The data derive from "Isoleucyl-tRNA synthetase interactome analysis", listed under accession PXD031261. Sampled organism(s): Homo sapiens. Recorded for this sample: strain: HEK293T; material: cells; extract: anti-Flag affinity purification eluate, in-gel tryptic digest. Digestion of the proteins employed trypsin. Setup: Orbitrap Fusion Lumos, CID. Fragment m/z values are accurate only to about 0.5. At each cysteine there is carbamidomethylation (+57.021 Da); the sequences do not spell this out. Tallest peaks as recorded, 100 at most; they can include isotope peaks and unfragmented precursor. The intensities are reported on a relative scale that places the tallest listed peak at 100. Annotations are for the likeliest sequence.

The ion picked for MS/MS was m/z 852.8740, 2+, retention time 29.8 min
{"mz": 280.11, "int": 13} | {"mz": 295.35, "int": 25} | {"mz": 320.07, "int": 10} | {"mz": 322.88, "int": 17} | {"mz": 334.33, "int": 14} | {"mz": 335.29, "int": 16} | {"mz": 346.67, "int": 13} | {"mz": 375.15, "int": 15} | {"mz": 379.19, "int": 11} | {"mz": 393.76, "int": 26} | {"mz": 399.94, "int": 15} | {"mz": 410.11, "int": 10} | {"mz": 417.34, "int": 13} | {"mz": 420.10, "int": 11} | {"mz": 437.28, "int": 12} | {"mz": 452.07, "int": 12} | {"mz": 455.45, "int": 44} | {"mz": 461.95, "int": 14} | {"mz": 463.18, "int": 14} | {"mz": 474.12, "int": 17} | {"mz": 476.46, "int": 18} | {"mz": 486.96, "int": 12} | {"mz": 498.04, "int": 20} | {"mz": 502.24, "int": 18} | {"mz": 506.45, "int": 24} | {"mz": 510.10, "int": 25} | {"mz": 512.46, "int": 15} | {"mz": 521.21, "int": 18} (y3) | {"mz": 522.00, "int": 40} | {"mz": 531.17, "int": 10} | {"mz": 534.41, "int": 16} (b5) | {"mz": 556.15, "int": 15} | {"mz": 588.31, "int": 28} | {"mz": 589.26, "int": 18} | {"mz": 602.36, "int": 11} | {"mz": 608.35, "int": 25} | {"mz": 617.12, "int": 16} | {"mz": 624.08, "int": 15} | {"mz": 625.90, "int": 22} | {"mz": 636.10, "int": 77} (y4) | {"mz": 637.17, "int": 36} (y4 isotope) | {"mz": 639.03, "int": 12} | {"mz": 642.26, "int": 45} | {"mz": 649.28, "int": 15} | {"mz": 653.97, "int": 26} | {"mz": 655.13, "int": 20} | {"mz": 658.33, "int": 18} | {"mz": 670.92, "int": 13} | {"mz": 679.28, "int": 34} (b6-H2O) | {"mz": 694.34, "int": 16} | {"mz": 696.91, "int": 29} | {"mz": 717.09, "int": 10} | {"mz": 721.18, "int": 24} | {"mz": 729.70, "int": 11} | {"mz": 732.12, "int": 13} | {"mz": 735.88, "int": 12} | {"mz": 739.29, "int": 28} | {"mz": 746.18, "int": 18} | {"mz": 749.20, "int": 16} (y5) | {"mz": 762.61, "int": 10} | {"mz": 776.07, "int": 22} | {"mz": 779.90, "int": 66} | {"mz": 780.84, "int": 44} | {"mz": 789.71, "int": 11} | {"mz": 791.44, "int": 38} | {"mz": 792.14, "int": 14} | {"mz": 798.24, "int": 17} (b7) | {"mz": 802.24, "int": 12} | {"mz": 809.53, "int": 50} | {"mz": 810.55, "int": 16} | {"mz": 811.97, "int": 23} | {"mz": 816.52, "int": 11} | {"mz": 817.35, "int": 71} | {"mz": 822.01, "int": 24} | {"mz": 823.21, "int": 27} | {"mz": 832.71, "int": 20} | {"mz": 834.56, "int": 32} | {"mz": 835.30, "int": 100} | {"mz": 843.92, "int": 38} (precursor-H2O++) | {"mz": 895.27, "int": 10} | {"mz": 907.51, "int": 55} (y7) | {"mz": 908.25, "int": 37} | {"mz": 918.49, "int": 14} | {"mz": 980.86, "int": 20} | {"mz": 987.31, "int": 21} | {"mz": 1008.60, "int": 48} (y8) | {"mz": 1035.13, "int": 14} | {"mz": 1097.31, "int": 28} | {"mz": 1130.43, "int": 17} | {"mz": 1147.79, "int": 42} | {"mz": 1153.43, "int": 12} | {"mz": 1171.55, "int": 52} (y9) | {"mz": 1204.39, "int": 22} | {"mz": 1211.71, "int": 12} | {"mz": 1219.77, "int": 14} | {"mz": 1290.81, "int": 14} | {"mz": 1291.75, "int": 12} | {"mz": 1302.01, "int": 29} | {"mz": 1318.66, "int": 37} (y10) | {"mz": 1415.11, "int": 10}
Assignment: GTDIM(+15.99)YTGTLDCWR
Probability correct: 0.65
Lower-ranked matches: none